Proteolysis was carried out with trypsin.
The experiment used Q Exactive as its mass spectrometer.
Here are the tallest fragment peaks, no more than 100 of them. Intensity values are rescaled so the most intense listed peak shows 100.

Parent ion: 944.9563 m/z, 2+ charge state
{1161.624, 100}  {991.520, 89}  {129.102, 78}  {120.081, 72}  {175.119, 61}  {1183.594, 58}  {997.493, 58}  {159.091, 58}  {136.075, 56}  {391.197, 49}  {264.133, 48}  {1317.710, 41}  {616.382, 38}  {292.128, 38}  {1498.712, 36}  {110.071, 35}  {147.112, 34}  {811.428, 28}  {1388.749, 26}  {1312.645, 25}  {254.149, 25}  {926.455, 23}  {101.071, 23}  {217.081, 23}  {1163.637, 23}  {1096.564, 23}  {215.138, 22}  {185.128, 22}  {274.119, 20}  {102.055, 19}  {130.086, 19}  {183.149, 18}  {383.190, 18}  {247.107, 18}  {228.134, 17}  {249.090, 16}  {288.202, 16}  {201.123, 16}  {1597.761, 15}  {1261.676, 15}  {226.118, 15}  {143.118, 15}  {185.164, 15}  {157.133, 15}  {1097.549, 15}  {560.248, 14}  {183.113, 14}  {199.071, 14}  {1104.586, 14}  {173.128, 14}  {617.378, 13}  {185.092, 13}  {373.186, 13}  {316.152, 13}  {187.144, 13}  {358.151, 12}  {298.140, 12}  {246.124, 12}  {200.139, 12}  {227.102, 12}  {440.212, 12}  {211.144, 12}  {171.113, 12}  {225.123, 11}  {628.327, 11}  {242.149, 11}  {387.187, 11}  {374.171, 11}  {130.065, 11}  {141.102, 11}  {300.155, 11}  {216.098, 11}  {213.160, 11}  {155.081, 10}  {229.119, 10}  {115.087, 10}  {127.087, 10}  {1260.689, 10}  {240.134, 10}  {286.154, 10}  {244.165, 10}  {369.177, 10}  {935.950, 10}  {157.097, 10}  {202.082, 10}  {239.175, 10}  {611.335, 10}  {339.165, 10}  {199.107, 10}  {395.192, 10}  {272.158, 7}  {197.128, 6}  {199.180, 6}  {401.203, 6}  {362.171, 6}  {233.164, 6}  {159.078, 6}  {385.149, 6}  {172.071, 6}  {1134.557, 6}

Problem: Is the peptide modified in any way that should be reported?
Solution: Negative.

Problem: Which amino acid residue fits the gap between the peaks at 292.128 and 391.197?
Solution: The distance between the peaks is 99.069, which fits the residue mass of valine (V), 99.068.

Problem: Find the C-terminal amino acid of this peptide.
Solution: Arginine, written R.

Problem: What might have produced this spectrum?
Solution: QYVWESVADSSSYVIR
Confidence in the match: confident

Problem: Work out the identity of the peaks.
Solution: 175.12 = y1 | 1183.59 = y11 | 997.49 = y9 | 159.09 = imm W | 136.08 = imm Y | 391.20 = b3 | 264.13 = a2 | 292.13 = b2 | 1498.71 = y13 | 811.43 = y7 | 1312.65 = y12 | 926.46 = y8 | 101.07 = a1 | 1096.56 = y10 | 274.12 = b2-18 | 102.06 = imm E | 288.20 = y2 | 560.25 = b4-17 | 373.19 = b3-18 | 316.15 = internal ESV | 298.14 = internal ESV-18 | 387.19 = internal ESVA | 374.17 = b3-17 | 935.95 = parent-18^2

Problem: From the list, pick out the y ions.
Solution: y1, y2, y7, y8, y9, y10, y11, y12 and y13.

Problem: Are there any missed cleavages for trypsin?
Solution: None.

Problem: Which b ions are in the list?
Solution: b2 and b3.